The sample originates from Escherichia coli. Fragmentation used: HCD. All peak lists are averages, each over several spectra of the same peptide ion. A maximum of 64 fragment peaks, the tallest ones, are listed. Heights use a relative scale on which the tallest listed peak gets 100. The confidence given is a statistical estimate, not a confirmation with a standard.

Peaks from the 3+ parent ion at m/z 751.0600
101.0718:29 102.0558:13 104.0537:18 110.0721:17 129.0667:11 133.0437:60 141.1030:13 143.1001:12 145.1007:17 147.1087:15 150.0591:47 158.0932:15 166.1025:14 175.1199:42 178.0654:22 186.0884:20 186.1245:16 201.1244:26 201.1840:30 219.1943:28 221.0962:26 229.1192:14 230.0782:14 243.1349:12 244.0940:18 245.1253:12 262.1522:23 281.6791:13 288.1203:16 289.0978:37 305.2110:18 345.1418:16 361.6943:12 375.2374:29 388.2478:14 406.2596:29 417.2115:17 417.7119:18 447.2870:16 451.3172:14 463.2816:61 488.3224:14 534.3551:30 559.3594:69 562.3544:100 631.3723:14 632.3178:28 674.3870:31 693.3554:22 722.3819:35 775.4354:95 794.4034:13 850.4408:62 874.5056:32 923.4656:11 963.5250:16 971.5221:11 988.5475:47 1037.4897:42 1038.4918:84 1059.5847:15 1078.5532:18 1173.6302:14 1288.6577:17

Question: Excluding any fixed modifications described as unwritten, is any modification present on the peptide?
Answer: Yes, the peptide bears an iTRAQ 8-plex tag on the N-terminus and carbamidomethylation on C4.

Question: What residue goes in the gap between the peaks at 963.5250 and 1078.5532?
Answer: The peaks are 115.0282 apart, matching aspartate (D) with residue mass 115.0269.

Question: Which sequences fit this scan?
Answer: (+304.21)-TGVC(+57.02)QLDNANVTDAILSR
Match confidence: 0.99

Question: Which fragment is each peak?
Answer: 101.0718 Imm-Q | 133.0437 Imm-C(cam) | 158.0932 y1-NH3 | 175.1199 y1 | 186.0884 int(NA) | 201.1244 int(VT) | 229.1192 int(LD) | 230.0782 int(DN) | 245.1253 y2-NH3 | 262.1522 y2 | 288.1203 int(TDA) | 289.0978 int(C(+57.02)Q) | 305.2110 intact tag | 375.2374 y3 | 406.2596 b1 | 463.2816 b2 | 488.3224 y4 | 534.3551 a3 | 559.3594 y5 | 562.3544 b3 | 674.3870 y6 | 722.3819 b4 | 775.4354 y7 | 850.4408 b5 | 874.5056 y8 | 923.4656 y17++ | 963.5250 b6 | 971.5221 y9-NH3 | 988.5475 y9 | 1059.5847 y10 | 1078.5532 b7 | 1173.6302 y11 | 1288.6577 y12